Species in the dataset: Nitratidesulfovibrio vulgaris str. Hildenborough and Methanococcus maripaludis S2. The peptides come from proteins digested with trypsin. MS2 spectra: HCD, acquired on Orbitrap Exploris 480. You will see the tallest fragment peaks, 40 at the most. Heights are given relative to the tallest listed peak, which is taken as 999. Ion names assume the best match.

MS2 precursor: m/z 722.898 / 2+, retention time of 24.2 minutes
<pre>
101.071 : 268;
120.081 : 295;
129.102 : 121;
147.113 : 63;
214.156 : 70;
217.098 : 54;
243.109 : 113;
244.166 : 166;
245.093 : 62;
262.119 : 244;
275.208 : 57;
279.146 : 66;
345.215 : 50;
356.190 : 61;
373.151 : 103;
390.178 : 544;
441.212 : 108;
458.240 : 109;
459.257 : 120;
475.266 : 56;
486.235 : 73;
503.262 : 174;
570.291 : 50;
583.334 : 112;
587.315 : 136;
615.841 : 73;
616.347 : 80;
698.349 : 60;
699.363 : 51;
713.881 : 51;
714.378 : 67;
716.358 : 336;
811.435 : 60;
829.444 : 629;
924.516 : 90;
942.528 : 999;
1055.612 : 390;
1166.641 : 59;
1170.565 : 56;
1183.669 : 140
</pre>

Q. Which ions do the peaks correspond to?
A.
ion	m/z
y1	147.113
y2	244.166
y3	345.215
y5	459.257
y6	587.315
y7	716.358
y8	829.444
y9	942.528
y10	1055.612
y11	1183.669
b2	262.119
b3	390.178
b4	503.262
b5	616.347
y1-H2O	129.102
y6-NH3	570.291
y7-H2O	698.349
y8-H2O	811.435
y9-H2O	924.516
y11-NH3	1166.641
y11-H2O²⁺	583.334
b2-NH3	245.093
b3-NH3	373.151
b4-NH3	486.235
a4	475.266
precursor-NH3²⁺	714.378
internal-NQ	243.109
internal-NQI	356.190
imm Q	101.071
imm F	120.081

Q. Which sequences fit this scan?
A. FNQIIIEQGGTPK
Match confidence: 0.99

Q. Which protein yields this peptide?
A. AMP phosphorylase (MMP0327, Q6M0E4, Methanococcus maripaludis), residues 393 to 405.

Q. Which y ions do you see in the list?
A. y1, y2, y3, y5, y6, y7, y8, y9, y10 and y11.